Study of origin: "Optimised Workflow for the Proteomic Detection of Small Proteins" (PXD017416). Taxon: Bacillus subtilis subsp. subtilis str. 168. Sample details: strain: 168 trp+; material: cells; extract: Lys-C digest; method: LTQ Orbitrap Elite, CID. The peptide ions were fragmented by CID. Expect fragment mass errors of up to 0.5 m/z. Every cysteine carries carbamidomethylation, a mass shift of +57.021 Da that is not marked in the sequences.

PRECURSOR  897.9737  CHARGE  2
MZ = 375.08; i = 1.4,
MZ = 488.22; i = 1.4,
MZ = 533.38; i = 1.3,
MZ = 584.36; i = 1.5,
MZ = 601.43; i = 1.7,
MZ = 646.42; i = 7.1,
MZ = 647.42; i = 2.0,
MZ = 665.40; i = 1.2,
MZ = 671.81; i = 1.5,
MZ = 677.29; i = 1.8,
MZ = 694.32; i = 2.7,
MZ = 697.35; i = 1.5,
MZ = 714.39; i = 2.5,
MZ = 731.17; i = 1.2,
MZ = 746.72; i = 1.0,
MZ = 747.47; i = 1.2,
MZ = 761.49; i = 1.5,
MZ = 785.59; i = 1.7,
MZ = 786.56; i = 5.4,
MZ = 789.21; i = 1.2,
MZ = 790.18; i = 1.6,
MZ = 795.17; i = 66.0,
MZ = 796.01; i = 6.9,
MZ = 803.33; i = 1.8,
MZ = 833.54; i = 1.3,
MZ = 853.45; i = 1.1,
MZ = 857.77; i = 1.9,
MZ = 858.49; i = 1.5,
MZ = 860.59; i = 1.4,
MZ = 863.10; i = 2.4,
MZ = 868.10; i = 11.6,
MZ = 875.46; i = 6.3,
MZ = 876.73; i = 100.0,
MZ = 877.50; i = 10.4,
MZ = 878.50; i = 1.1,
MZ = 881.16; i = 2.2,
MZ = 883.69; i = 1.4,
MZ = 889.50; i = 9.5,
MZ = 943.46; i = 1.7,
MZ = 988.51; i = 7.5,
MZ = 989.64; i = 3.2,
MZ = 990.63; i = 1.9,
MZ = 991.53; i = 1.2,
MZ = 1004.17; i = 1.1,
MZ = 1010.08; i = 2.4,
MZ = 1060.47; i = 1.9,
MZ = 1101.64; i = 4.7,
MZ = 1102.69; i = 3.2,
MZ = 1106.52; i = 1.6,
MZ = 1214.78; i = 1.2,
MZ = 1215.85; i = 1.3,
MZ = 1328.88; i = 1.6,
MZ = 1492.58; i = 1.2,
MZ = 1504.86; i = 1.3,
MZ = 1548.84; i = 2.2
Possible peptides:
* (carb)-YPYNLLINDLRETK [highly likely]
Modified residues: carbamylation on the N-terminus; Molecular formula: C81H127N21O25; Calculated monoisotopic mass: 1793.9312 Da; Error: +0.9 ppm; Intensity explained: 33%; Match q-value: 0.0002; Protein: Surfactin synthase subunit 1 (srfAA, P27206); Location: 328-341; Precursor neutral mass: 1793.933 Da
Assignments:
646.42 → y5+
647.42 → y5+ isotope
694.32 → b5+
795.17 → y13++
875.46 → y7+
988.51 → y8+
989.64 → y8+ isotope
1101.64 → y9+
1102.69 → y9+ isotope